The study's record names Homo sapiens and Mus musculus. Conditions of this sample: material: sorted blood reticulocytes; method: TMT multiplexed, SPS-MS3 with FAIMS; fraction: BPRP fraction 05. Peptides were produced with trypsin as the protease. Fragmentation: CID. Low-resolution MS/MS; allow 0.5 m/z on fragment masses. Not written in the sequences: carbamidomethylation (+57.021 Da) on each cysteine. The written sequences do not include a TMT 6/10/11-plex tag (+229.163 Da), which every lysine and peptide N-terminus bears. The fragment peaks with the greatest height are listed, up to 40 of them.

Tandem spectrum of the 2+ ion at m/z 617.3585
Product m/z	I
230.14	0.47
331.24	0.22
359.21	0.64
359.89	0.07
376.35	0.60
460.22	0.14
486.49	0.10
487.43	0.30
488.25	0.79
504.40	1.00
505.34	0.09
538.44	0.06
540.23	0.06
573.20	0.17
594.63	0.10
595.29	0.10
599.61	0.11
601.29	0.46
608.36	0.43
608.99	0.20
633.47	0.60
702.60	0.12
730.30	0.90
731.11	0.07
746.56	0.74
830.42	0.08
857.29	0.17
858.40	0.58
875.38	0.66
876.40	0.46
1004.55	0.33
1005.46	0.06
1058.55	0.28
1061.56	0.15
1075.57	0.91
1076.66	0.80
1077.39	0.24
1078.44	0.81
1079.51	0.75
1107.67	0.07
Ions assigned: 376.35 (y1 +K), 633.47 (y4 +AGE), 746.56 (y5 +L), 875.38 (y6 +E), 359.21 (b1 +E), 488.25 (b2 +E), 601.29 (b3 +L), 858.40 (b6 +AGE), 487.43 (y2-H2O), 331.24 (a1), 460.22 (a2), 573.20 (a3), 830.42 (a6), 608.36 (prec-H2O^2), 876.40 (y6 M+1)
Plausible peptides: {"EELAGEK": 0.95}
PTMs: only the fixed ones; Theoretical neutral mass: 1232.7018 Da; Share of listed intensity explained: 46%; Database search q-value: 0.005; Source protein: Thyroid hormone receptor interactor 11 (Trip11, B2RY51); Location: 534-540; Organism: Mus musculus; Residues the ladder does not order: A4-E6